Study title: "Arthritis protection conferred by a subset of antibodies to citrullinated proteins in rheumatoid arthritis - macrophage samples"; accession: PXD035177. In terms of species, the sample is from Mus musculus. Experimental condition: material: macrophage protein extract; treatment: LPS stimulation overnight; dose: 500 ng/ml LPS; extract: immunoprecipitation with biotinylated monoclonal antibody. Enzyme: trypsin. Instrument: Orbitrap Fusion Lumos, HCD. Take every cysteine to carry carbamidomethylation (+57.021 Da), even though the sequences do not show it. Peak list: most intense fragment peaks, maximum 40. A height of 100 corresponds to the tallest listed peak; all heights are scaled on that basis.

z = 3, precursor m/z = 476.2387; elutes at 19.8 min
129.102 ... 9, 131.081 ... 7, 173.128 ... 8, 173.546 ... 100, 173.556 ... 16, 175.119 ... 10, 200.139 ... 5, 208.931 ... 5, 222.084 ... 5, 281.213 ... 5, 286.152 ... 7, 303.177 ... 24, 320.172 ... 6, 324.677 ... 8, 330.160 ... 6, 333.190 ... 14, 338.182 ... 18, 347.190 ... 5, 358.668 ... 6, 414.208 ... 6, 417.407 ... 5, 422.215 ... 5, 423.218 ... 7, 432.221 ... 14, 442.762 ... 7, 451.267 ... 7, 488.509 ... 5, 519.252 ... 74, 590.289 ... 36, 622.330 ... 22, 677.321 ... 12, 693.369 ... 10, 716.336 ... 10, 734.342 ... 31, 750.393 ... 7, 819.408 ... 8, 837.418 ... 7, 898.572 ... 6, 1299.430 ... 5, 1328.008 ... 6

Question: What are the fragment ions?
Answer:
- 175.119: y1+ +R
- 303.177: y2+ +Q
- 432.221: y3+ +E
- 519.252: y4+ +S
- 590.289: y5+ +A
- 677.321: y6+ +S
- 734.342: y7+ +G
- 338.182: b3+ +SLH
- 451.267: b4+ +I
- 622.330: b6+ +NG
- 693.369: b7+ +A
- 347.190: b7++
- 750.393: b8+ +G
- 837.418: b9+ +S
- 286.152: y2-NH3+
- 414.208: y3-H2O+
- 330.160: y6-H2O++
- 716.336: y7-H2O+
- 358.668: y7-H2O++
- 320.172: b3-H2O+
- 819.408: b9-H2O+
- 173.128: a2+
- 422.215: int HING

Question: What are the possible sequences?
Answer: SLHINGAGSASEQR, probability 0.99

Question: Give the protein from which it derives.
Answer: Serine/threonine-protein kinase 10 (Stk10, O55098), residues 823 to 836.

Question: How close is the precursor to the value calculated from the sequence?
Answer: A theoretical m/z of 476.2393 puts the error at -1.2 ppm.